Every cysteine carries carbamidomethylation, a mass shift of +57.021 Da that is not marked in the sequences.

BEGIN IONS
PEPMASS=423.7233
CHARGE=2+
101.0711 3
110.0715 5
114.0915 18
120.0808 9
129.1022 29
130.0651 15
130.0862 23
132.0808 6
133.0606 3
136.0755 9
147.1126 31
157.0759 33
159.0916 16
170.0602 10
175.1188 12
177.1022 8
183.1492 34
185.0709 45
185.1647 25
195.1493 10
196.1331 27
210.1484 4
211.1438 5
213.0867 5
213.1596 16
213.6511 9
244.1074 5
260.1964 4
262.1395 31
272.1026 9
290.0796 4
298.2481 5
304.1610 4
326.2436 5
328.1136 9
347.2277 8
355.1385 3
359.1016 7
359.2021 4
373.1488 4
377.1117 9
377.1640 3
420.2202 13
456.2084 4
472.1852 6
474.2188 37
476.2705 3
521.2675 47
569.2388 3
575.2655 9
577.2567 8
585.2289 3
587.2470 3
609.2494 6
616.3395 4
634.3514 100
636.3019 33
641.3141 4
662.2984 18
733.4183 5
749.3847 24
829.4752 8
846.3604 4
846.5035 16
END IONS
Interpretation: PICESIK (secure)
Calculated monoisotopic mass: 845.4317 Da; Precursor mass error: +0.4 ppm; Cleavages seen: 6 of 6; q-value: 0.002; Precursor neutral mass: 845.432 Da; Stretches of unproven order: none
Peak annotations:
mz,ion
147.1126,y1
260.1964,y2
347.2277,y3
476.2705,y4
636.3019,y5
749.3847,y6
211.1438,b2
587.2470,b5
129.1022,y1-H2O
130.0862,y1-NH3
569.2388,b5-H2O
183.1492,a2

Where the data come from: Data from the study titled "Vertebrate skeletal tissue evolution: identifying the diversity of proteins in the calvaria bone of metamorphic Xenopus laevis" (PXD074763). organism=Xenopus laevis. Sample conditions: material: calvaria bone (frontoparietal); time: stage NF60 (metamorphic tadpole). The proteins had been digested by trypsin. The instrument in this experiment was Q Exactive HF-X. Fragments with a clear isotope pattern were recalculated as singly charged ions.